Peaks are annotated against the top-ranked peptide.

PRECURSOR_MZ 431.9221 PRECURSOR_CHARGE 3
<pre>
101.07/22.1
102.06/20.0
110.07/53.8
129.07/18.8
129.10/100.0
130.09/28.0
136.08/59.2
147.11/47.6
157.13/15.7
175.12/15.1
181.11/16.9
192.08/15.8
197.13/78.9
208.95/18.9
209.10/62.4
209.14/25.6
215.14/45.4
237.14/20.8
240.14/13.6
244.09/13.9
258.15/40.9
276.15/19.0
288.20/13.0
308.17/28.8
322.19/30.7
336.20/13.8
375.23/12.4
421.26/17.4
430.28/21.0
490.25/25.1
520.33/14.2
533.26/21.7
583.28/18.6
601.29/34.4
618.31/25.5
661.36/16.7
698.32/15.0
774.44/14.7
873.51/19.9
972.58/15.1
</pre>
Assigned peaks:
147.11	y1 +K
533.26	y4 +EEQ
661.36	y5 +K
774.44	y6 +L
873.51	y7 +V
972.58	y8 +V
322.19	b3 +IAH
421.26	b4 +V
520.33	b5 +V
129.10	y1-18
130.09	y1-17
258.15	y2-17
157.13	a2
308.17	int. AHV
336.20	int. HVV
101.07	Q immonium
102.06	E immonium
110.07	H immonium
Call: IAHVVLKEEQK [99%]
Error: -0.6 ppm | Explained intensity: 47% | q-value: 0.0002 | Precursor neutral mass: 1292.744 Da

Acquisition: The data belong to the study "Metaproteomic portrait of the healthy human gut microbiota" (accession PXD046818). Sample conditions: organism: human gut metagenome; material: feces; clinical group: healthy. For digestion, trypsin was used. Fragmentation was carried out by HCD, with orbitrap as the instrument.